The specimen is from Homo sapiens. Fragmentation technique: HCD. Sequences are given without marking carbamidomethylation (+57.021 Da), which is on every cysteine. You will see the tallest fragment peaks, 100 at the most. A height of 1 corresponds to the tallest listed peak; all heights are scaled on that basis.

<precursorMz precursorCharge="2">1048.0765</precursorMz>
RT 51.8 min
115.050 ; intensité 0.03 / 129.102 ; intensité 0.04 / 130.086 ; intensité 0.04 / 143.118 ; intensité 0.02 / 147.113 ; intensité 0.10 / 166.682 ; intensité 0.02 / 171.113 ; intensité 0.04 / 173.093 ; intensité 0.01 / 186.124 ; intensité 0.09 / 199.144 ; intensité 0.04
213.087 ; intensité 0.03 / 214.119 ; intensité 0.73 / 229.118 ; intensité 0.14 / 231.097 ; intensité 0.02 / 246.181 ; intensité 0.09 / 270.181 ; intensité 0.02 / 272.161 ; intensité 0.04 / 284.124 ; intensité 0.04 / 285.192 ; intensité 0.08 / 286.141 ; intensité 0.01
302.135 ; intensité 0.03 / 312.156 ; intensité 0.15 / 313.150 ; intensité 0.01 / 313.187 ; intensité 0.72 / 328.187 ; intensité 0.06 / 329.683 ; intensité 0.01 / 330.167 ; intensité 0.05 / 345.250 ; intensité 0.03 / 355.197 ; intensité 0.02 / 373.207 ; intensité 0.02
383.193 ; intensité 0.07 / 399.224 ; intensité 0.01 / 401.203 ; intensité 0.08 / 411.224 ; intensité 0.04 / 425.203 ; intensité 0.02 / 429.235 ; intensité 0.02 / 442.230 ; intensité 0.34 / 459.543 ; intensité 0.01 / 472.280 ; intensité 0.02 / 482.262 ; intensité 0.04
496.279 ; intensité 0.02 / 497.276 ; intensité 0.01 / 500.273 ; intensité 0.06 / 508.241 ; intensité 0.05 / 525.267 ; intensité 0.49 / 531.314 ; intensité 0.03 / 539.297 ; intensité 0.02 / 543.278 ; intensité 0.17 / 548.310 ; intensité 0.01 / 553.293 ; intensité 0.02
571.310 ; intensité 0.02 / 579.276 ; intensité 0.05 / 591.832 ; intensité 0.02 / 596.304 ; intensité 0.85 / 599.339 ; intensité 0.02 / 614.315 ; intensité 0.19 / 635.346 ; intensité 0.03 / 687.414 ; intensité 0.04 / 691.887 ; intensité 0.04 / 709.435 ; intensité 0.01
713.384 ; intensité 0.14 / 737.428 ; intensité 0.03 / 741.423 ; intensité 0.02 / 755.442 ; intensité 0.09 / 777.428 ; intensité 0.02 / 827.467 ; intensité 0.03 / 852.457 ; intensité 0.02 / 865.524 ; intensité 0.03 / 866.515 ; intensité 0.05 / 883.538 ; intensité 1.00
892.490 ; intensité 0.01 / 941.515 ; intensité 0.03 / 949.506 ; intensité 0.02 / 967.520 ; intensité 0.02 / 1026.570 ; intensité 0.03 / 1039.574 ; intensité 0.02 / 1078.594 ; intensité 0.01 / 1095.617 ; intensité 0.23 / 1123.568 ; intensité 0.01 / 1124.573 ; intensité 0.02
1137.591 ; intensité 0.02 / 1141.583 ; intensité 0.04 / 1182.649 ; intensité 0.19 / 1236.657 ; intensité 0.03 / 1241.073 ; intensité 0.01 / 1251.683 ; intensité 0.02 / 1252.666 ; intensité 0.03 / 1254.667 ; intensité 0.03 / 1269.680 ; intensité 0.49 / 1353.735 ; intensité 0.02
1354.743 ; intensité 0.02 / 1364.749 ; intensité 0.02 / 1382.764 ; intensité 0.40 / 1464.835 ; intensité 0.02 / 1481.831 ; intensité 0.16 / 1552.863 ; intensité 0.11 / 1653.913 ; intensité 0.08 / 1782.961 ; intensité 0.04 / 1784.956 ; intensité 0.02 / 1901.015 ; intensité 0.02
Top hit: (carb)-AVVETAVISSPDPVRGEVVK, 99%
Modifications: carbamylation on the N-terminus
Formula: C91H155N25O31
Calculated monoisotopic mass: 2094.1321 Da
Mass error: +3.0 ppm
Matched intensity: 88%
Cleavages seen: 16 of 19
Measured neutral mass: 2094.138 Da
Annotation:
147.113,y1
246.181,y2
345.250,y3
531.314,y5
687.414,y6
883.538,y8
1095.617,y10
548.310,y10(2+)
1182.649,y11
591.832,y11(2+)
1269.680,y12
635.346,y12(2+)
1382.764,y13
691.887,y13(2+)
1481.831,y14
741.423,y14(2+)
1552.863,y15
1653.913,y16
827.467,y16(2+)
1782.961,y17
941.515,y18(2+)
115.050,b1
214.119,b2
313.187,b3
442.230,b4
543.278,b5
614.315,b6
713.384,b7
129.102,y1-H2O
130.086,y1-NH3
865.524,y8-H2O
866.515,y8-NH3
1078.594,y10-NH3
1364.749,y13-H2O
525.267,b5-H2O
596.304,b6-H2O
186.124,a2
285.192,a3
143.118,internal AV-CO
171.113,internal AV
173.093,internal TA
199.144,internal VV
213.087,internal PD
229.118,internal VE
231.097,internal ET
272.161,internal TAV
284.124,internal ETA-H2O
286.141,internal GEV
302.135,internal ETA
312.156,internal DPV
328.187,internal VVE
330.167,internal VET
401.203,internal VETA
429.235,internal VVET
539.297,internal PVRGE